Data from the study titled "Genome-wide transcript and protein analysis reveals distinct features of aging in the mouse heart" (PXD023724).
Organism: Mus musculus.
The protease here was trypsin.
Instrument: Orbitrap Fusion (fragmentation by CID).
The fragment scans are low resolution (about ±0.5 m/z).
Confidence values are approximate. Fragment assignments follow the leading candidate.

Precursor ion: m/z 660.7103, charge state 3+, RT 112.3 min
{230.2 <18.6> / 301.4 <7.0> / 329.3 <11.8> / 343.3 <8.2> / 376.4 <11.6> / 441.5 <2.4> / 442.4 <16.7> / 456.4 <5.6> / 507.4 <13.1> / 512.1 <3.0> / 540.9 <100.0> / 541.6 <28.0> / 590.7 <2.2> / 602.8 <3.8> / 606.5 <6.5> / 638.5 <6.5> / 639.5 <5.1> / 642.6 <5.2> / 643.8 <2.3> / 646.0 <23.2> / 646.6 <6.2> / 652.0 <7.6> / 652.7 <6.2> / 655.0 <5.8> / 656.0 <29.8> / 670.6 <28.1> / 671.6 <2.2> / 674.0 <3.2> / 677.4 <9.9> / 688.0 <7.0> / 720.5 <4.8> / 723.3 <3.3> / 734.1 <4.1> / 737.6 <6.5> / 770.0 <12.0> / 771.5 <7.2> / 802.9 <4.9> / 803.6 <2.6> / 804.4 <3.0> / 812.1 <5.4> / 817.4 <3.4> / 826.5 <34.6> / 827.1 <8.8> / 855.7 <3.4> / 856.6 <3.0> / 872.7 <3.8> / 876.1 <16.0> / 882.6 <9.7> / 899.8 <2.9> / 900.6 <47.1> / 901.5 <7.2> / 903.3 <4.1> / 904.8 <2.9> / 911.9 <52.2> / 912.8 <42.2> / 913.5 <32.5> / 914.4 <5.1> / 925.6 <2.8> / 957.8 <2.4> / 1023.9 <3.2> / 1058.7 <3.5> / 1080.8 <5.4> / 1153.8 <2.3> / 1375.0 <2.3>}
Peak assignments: nothing assigned
Proposed sequence: unassigned